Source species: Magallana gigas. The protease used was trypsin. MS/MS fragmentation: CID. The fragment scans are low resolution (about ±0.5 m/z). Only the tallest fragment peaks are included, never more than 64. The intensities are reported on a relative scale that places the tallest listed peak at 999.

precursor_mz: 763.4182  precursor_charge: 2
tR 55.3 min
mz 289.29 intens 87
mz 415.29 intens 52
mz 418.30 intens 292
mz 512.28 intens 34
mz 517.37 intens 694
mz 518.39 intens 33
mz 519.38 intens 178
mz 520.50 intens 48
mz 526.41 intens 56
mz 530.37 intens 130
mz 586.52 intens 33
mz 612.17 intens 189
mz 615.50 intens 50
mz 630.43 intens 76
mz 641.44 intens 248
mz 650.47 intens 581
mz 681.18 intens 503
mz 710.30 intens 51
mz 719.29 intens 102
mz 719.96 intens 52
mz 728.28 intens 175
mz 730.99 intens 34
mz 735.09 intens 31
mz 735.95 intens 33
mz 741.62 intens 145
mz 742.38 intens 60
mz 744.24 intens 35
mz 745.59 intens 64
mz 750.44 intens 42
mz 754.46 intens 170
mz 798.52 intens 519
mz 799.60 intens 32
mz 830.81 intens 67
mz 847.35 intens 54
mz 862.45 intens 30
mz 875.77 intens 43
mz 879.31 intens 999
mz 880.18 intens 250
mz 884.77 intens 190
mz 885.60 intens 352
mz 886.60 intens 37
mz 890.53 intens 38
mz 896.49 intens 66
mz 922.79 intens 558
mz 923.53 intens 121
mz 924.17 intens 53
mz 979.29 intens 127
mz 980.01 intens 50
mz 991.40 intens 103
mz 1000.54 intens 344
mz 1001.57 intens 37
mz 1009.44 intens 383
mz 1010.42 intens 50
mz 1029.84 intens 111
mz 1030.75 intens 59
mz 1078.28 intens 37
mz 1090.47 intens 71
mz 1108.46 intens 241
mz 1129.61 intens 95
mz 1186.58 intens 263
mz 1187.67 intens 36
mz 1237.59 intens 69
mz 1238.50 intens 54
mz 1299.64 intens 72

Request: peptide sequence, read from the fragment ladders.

Precursor m/z 763.4182, charge 2+, neutral mass 1524.822 Da.

The y series goes from the C-terminus, and its starting value is water plus a proton (19.018):
y2 289.29: +270.27 = a gap consistent with N + R
y3 418.30: +129.01 = E
y4 517.37: +99.07 = V
y5 630.43: +113.06 = L/I
y7 798.52: +168.09 = a gap consistent with A + P
y8 885.60: +87.08 = S
y9 1000.54: +114.94 = D
y10 1129.61: +129.07 = E
y11 1186.58: +56.97 = G
y12 1299.64: +113.06 = L/I
Spacing between the final y ion and MH+: 226.19 = a gap consistent with E + P, or L/I + L/I

The b-ion series, read from the N-terminus, with a start of 1.007 (one proton):
b 526.41: +525.40 = residues not identified by this step
b 641.44: +115.03 = D
b 728.28: +86.84 = S
b 896.49: +168.21 = a gap consistent with A + P
b 1009.44: +112.95 = L/I
b 1108.46: +99.02 = V
b 1237.59: +129.13 = E
The gap from the last b ion to the whole peptide (MH+, less water) is 270.23, which corresponds to a gap consistent with N + R

So far the sequence reads (226.19 Da)LGEDS(168.21 Da)LVE(270.27 Da), with masses in place of the unread parts. Any L could be I.

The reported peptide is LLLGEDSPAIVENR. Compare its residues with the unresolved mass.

LL weighs 226.168, for the gap of 226.19.
PA weighs 168.090, for the gap of 168.21.
NR weighs 270.144, for the gap of 270.27.
Its calculated mass is 1524.815 Da, and the precursor gives 1524.822.

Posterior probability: 90%
Fragment matches: y4 (517.37); y12^2 (650.47); y7 (798.52); b10 (1009.44); y8 (885.60); y9 (1000.54); y3 (418.30); y11 (1186.58); b6 (641.44); b11 (1108.46); b7 (728.28); prec-H2O^2 (754.46); b10-H2O (991.40); y10 (1129.61); y2 (289.29); y5 (630.43); y12 (1299.64); b12 (1237.59); b9 (896.49); b5 (526.41); b12 13C (1238.50); b7-H2O (710.30); b10 13C (1010.42); y8 13C (886.60); y9 13C (1001.57); y11 13C (1187.67); y4 13C (518.39); y7 13C (799.60)